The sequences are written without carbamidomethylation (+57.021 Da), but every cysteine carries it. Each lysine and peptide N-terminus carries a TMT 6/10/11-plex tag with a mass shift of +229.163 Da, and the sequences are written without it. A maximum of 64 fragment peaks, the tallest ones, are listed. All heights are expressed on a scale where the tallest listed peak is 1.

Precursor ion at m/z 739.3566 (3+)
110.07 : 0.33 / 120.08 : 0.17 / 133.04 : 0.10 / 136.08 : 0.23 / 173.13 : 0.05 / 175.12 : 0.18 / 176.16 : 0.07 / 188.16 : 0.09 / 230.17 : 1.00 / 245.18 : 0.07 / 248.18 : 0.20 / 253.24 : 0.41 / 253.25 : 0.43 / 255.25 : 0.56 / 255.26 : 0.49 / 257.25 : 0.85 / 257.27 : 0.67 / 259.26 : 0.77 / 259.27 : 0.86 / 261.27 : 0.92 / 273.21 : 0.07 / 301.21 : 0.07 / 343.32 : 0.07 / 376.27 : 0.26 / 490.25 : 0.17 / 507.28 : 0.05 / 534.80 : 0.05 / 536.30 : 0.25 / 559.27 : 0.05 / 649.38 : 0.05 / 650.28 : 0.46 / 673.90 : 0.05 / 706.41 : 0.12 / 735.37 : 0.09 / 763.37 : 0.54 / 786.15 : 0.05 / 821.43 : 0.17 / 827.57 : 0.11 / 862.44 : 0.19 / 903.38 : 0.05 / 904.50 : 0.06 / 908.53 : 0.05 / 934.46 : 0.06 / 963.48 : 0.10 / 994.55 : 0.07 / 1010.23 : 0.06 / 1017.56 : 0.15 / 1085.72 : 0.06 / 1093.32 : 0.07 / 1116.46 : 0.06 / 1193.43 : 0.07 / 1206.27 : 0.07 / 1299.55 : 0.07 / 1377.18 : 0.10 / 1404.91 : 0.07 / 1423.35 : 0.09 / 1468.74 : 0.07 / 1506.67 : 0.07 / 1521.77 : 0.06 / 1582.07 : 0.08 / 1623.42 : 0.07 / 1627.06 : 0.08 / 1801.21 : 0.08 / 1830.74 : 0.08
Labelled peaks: imm. C(cam) = 133.04; cleaved tag = 230.17; y(1) = 376.27; b(2) = 490.25; y(2) = 536.30; y(3) = 649.38; b(3) = 650.28; y(4) = 706.41; a(4) = 735.37; b(4) = 763.37; y(5) = 821.43; b(5) = 862.44; b(6) = 963.48
Call: MECLVTCGSQDGLCK
P(correct): 99%
PTMs: only the fixed ones
Chemical formula: C84[13C]8H156N22[15N]2O30S4
Calculated mass: 2215.0511 Da
Bond coverage: 10 of 14
From protein: Kynurenine/alpha-aminoadipate aminotransferase, mitochondrial (MGAL_10B065152, A0A8B6CGY1)
Residues the ladder does not order: M1-E2, C7-Q10

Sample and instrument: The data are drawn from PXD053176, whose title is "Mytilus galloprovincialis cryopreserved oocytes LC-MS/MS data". Sample from Mytilus galloprovincialis. Digest: trypsin. The mass spectrometer used for acquisition was LTQ Orbitrap Elite.